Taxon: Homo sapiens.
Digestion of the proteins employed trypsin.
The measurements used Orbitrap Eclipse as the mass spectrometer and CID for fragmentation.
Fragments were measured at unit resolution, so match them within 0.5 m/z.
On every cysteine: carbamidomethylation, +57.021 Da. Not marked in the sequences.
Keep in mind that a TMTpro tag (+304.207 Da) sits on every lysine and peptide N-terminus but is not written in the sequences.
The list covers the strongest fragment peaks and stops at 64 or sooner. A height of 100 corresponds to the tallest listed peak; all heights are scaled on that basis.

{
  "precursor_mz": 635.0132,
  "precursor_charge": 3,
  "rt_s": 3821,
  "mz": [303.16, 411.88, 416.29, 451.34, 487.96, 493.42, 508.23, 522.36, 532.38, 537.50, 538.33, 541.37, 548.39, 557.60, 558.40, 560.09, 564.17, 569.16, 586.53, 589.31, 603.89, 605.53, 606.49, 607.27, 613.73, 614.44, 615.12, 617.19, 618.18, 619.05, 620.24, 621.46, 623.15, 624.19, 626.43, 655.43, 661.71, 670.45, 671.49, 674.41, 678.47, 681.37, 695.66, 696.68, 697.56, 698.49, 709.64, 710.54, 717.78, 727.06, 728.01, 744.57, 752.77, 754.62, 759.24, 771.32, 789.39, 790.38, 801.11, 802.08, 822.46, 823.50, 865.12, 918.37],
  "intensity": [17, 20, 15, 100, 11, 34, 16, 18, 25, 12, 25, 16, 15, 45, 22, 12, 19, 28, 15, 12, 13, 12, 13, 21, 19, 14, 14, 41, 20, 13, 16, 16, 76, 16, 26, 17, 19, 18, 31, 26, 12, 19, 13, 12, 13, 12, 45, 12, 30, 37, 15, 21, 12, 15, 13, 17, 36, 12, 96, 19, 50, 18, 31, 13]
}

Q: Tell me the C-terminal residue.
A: Arginine [R].

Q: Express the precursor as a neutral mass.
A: With 1.00728 as the proton mass, (m/z − 1.00728) × 3 = 1902.018 Da.

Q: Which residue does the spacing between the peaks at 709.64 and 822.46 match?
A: Gap: 112.82 | Match: leucine or isoleucine (L/I) | Residue mass: 113.08

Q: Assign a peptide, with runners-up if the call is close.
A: IYQIYEGTSQIQR
Confidence: confident, 99%

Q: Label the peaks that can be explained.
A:
303.16: y(2)
416.29: y(3)
541.37: y(9)^2
557.60: b(6)^2
586.53: b(7)^2
671.49: b(9)-H2O^2
681.37: a(3)
709.64: b(3)
710.54: b(3) M+1
744.57: b(10)^2
789.39: y(7)
790.38: y(7) M+1
801.11: b(11)^2
822.46: b(4)
823.50: b(4) M+1
865.12: b(12)^2
918.37: y(8)

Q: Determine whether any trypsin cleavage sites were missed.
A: The peptide contains none.

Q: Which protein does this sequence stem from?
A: Medium-chain specific acyl-CoA dehydrogenase, mitochondrial (ACADM, P11310), residues 396 to 408.